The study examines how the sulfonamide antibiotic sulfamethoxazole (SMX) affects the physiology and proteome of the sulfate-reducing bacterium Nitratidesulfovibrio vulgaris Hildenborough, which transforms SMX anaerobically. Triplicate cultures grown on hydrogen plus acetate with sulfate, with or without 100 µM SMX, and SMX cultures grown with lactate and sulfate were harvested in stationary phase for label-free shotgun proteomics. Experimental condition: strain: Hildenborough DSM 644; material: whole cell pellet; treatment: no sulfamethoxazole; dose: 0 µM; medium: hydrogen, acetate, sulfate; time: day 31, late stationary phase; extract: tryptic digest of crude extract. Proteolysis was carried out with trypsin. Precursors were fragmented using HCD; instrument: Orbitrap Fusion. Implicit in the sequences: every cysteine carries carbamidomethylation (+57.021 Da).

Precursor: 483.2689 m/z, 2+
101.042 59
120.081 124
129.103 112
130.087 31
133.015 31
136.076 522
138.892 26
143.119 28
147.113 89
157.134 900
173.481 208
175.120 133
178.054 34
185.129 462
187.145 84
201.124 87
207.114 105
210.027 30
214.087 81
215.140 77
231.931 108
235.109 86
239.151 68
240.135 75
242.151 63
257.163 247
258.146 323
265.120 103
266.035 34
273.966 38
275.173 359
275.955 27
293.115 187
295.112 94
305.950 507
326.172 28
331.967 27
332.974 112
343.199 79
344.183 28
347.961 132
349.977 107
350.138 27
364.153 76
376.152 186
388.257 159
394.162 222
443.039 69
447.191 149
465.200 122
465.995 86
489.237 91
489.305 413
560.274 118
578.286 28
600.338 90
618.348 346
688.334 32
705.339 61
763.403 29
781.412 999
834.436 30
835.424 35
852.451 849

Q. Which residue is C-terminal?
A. K, lysine.

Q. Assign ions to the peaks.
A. 147.113: y1 +K | 275.173: y2 +Q | 388.257: y3 +I | 489.305: y4 +T | 618.348: y5 +E | 781.412: y6 +Y | 852.451: y7 +A | 185.129: b2 +IA | 578.286: b5 +YET | 129.103: y1-H2O | 130.087: y1-NH3 | 257.163: y2-H2O | 258.146: y2-NH3 | 600.338: y5-H2O | 763.403: y6-H2O | 834.436: y7-H2O | 835.424: y7-NH3 | 560.274: b5-H2O | 157.134: a2 | 187.145: internal-TI-CO | 207.114: internal-AY-CO | 215.140: internal-TI | 235.109: internal-AY | 242.151: internal-IQ | 265.120: internal-YE-CO | 293.115: internal-YE | 326.172: internal-ETI-H2O | 343.199: internal-TIQ | 344.183: internal-ETI | 364.153: internal-AYE | 376.152: internal-YET-H2O | 394.162: internal-YET | 465.200: internal-AYET | 136.076: Imm-Y

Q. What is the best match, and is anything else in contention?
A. IAYETIQK
Reliability: 99%

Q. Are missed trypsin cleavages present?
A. No missed sites.

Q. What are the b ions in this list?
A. b2 and b5.

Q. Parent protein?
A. Alanine dehydrogenase (ald, Q72EK7), residues 115 to 122.